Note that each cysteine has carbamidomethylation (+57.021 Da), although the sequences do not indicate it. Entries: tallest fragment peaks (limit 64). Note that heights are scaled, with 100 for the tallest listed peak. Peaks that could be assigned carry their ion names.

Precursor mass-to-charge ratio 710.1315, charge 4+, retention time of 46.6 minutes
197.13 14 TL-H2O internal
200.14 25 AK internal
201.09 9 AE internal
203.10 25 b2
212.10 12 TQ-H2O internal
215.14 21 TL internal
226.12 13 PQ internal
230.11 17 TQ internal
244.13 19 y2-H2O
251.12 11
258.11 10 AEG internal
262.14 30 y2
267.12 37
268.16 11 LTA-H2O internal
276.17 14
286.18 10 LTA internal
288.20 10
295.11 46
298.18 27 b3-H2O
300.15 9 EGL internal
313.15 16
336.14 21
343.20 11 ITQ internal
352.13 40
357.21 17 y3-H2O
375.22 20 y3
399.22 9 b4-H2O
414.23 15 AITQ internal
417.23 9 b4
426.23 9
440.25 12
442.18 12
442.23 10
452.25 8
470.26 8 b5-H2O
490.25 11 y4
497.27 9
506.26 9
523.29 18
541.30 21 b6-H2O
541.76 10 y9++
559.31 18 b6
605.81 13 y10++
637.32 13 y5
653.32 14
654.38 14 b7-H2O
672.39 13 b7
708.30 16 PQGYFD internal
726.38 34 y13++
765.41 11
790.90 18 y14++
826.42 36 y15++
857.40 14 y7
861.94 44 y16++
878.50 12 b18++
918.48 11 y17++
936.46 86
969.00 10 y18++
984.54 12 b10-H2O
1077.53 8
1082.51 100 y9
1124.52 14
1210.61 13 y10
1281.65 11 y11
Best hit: TTLTAAITQTLAAEGLAKPQGYFDIDK (99%)
Theoretical neutral mass: 2836.4858 Da
Explained intensity: 65%
From protein: Elongation factor Tu (tuf, B5Y989)
Species: Coprothermobacter proteolyticus
Neutral mass: 2836.497 Da

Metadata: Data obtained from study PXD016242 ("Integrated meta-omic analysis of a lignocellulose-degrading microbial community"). For digestion, trypsin was used. Acquisition: HCD on Q Exactive.